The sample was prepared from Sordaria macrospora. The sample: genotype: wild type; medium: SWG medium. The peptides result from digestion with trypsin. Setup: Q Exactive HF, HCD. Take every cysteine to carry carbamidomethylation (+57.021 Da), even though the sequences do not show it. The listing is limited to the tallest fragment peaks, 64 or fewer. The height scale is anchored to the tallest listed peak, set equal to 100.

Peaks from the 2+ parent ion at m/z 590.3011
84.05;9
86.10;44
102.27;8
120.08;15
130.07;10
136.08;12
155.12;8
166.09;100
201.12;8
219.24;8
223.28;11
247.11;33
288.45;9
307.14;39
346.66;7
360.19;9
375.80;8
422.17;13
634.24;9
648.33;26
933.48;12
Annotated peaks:
| m/z | ion |
|---|---|
| 86.10 | imm(L/I) |
| 247.11 | b2 |
| 307.14 | y2 |
| 422.17 | y3 |
| 648.33 | y5 |
| 933.48 | y7 |
Proposed sequence: VM[Oxidation]WVLLDCK [0.99]
Precursor error: +4.1 ppm
Explained intensity: 42%
Stretches of unproven order: V1-M2, W3-V4, C8-K9